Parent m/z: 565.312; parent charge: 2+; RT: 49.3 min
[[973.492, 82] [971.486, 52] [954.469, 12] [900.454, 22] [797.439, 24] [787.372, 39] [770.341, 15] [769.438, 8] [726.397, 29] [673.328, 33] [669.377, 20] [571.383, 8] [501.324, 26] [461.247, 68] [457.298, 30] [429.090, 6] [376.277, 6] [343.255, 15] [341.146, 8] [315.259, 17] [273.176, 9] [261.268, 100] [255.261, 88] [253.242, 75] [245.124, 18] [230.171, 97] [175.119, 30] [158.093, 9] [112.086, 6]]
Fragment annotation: 175.12 = y1+ | 461.25 = y5+ | 673.33 = y7+ | 787.37 = y8+ | 343.26 = b1+ | 457.30 = b2+ | 669.38 = b4+ | 726.40 = b5+ | 797.44 = b6+ | 158.09 = y1-NH3+ | 245.12 = y2-NH3+ | 770.34 = y8-NH3+ | 315.26 = a1+ | 769.44 = a6+ | 341.15 = int PDGA | 112.09 = imm(R-NH3) | 230.17 = whole tag
Candidate sequences:
1. [TMT6plex]-INPDGAASR (confidence 99%)
Mods: a TMT 6/10/11-plex tag on the N-terminus
Molecular formula: C44[13C]4H81N14[15N]O16
Theoretical neutral mass: 1128.6090 Da
Intensity explained: 49%
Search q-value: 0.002
Organism: Mytilus galloprovincialis
Precursor neutral mass: 1128.609 Da

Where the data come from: Sample species: Mytilus galloprovincialis. Experimental condition: run type: fraction series; material: gills; mixed conditions: control, solvent control (acetone) and TDCPP 10 µg/L at 7 and 28 days; extract: high pH reversed-phase peptide fraction; fraction: fraction 3. Protease used: trypsin. The instrument in this experiment was LTQ Orbitrap Elite.